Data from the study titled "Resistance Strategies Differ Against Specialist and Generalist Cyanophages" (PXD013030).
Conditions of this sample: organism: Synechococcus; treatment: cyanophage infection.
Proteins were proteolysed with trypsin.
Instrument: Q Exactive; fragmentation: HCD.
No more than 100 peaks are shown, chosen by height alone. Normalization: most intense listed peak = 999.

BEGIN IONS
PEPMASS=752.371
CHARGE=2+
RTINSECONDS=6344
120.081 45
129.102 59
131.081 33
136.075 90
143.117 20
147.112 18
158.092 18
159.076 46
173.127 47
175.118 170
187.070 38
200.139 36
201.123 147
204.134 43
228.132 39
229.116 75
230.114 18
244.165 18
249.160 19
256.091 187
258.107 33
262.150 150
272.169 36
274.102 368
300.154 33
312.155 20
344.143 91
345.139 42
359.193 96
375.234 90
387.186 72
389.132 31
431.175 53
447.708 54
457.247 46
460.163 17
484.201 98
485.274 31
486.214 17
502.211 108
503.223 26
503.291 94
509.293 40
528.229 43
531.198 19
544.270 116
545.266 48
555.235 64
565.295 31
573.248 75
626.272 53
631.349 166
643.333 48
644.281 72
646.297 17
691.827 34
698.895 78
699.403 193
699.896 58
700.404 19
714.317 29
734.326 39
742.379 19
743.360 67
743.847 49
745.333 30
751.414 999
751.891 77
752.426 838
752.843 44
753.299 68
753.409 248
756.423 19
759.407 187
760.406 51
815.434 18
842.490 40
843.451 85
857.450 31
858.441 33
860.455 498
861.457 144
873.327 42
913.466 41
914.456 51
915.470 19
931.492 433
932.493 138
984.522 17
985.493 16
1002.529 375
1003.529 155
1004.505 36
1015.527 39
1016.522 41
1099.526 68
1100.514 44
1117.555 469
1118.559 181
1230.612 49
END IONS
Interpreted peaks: a(2) 131.081, y(1)-NH3 158.092, b(2) 159.076, int LS-CO 173.127, y(1) 175.118, int DA 187.070, int LS 201.123, int DL 229.116, int TQ 230.114, b(3)-H2O 256.091, int DAA 258.107, y(2) 262.150, b(3) 274.102, int LDA 300.154, int DLD 344.143, a(4) 359.193, y(3) 375.234, b(4) 387.186, int SDLD 431.175, y(8)-H2O^2 457.247, b(5)-H2O 484.201, b(5) 502.211, y(4) 503.291, b(6)-H2O 555.235, b(6) 573.248, b(7)-H2O 626.272, y(5) 631.349, b(7) 644.281, y(6)-NH3 742.379, precursor-H2O^2 743.360, b(8) 745.333, y(6) 759.407, y(6)+i 760.406, y(7) 860.455, y(7)+i 861.457, y(8) 931.492, y(8)+i 932.493, y(9)-H2O 984.522, y(9)-NH3 985.493, y(9) 1002.529, y(9)+i 1003.529, y(10) 1117.555, y(10)+i 1118.559
Interpretation: ASDLDAATQQQLSR, very strong, 99%
Modified residues: none
Calculated mass: 1502.7325 Da
Share of listed intensity explained: 54%
Cleavages seen: 12 of 13
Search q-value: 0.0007
Neutral mass: 1502.727 Da
Order not fixed by the main ion series: A1-S2